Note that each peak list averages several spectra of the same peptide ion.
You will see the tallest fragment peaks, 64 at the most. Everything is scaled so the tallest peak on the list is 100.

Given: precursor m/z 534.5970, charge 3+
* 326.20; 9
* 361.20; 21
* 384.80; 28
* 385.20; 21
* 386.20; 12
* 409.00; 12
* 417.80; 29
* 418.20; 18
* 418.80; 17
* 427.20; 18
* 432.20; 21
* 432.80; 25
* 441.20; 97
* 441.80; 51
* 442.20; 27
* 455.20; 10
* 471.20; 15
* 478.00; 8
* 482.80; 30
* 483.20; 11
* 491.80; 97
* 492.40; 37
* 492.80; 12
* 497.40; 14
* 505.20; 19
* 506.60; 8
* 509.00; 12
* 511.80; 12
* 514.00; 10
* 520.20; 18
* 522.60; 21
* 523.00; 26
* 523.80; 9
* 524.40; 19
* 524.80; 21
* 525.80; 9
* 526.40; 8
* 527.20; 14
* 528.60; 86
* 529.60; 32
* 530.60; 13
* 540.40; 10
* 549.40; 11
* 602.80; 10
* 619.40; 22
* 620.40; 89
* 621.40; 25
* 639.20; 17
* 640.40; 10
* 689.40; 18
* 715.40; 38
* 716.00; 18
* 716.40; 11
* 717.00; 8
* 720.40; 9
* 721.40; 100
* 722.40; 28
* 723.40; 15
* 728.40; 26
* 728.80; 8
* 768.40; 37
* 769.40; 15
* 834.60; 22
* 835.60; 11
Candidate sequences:
- GDGRPGVEITDQTEK - 99%
PTMs: none
Chemical formula: C65H108N20O27
Matched intensity: 50%
Peak labels: 505.20 is y4, 620.40 is y5, 721.40 is y6, 834.60 is y7, 417.80 is y7^2+, 715.40 is y13^2+, 483.20 is b5, 768.40 is b8, 384.80 is b8^2+, 441.20 is b9^2+, 491.80 is b10^2+, 549.40 is b11^2+, 728.40 is b14^2+, 528.60 is p-H2O^3+, 621.40 is y5 M+1, 722.40 is y6 M+1, 769.40 is b8 M+1, 835.60 is y7 M+1

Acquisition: Sample from Danio rerio. How were the ions fragmented? By CID. Fragment tolerance: 0.5 m/z.